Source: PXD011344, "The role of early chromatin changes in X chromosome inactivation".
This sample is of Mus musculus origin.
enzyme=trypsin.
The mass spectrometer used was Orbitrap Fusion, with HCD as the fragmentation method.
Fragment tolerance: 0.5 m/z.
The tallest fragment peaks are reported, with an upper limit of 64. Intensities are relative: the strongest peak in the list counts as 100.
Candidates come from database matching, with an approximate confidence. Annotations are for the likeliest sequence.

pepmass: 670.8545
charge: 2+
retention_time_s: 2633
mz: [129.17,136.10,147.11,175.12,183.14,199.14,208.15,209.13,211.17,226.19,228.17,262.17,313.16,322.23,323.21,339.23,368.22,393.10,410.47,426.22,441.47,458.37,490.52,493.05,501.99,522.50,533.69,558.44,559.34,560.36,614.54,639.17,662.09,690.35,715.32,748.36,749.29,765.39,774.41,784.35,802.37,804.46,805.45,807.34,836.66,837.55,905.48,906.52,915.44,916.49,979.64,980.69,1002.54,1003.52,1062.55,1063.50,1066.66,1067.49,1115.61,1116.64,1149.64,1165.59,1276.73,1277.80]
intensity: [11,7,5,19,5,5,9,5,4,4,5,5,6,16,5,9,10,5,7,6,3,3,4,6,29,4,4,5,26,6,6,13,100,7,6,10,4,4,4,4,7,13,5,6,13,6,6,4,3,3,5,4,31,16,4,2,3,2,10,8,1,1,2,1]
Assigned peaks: y(1) = 175.12, y(2) = 262.17, y(5) = 559.34, y(6) = 690.35, y(7) = 804.46, y(8) = 905.48, y(9) = 1002.54, y(9) 2+ = 501.99, y(10) = 1115.61, y(10) 2+ = 558.44, b(2) = 226.19, b(3) = 339.23, b(2)-H2O = 208.15, b(3)-NH3 = 322.23, b(7)-NH3 = 765.39, b(10)-NH3 = 1062.55, b(11)-NH3 = 1149.64, precursor-H2O 2+ = 662.09, y(5) iso1 = 560.36, y(7) iso1 = 805.45, y(8) iso1 = 906.52, y(9) iso1 = 1003.52, b(10)-NH3 iso1 = 1063.50, y(10) iso1 = 1116.64
Peptide: QPLPTNMPSISR 0.99
Elemental formula: C57H97N17O18S
Theoretical neutral mass: 1339.6918 Da
Precursor error: +2.0 ppm
Protein: Adenomatous polyposis coli protein (Apc, Q61315)
Protein's organism: Mus musculus
Neutral mass: 1339.694 Da